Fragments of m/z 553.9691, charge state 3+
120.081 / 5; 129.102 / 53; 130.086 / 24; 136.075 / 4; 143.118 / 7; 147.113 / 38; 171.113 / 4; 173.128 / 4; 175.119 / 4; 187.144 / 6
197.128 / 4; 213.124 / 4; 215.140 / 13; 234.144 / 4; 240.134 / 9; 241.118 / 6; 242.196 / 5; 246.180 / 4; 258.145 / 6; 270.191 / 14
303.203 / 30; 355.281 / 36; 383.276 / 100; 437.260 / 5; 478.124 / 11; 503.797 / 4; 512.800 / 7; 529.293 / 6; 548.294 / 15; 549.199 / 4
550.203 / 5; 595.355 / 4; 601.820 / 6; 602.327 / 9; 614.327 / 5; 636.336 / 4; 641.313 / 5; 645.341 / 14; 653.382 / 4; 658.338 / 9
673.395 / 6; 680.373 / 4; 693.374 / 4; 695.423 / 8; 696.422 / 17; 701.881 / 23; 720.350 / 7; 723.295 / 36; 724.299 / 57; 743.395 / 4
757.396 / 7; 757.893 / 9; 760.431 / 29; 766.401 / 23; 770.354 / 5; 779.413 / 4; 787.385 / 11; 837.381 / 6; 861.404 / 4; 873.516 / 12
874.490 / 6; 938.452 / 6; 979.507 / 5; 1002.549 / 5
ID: KELSAEELSQRLEK (high, 99%)
Modified residues: none | Calculated mass: 1658.8839 Da | Precursor error: +0.9 ppm | Matched intensity: 43% | Cleavages seen: 11 of 13 | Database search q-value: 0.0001 | Protein: Eukaryotic translation initiation factor 4 gamma 3 (Eif4g3, Q80XI3) | Organism: Mus musculus | Precursor neutral mass: 1658.885 Da
Explained peaks: 129.102 = y1-H2O; 130.086 = y1-NH3; 147.113 = y1; 240.134 = b2-H2O; 241.118 = b2-NH3; 258.145 = b2; 437.260 = y7²⁺; 529.293 = b5; 548.294 = parent-NH3³⁺; 601.820 = y10²⁺; 636.336 = b11²⁺; 641.313 = b6-NH3; 645.341 = y11²⁺; 658.338 = b6; 673.395 = y5; 693.374 = y12-NH3²⁺; 701.881 = y12²⁺; 743.395 = y6-NH3; 757.396 = b13²⁺; 757.893 = y13-NH3²⁺; 760.431 = y6; 766.401 = y13²⁺; 770.354 = b7-NH3; 787.385 = b7; 873.516 = y7; 1002.549 = y8

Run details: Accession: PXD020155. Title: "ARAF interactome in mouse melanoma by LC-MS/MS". The sample was obtained from Mus musculus. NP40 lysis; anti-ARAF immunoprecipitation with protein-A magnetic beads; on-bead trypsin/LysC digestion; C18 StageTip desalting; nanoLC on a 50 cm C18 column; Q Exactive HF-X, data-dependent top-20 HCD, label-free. The sample: strain: NRAS-mutated mouse melanoma cells; material: cultured melanoma cells; medium: HAM F-12 with 10% fetal bovine serum; extract: anti-ARAF immunoprecipitation, on-bead tryptic digest. Proteins were subjected to digestion with trypsin. Instrument: Q Exactive HF-X; fragmentation: HCD.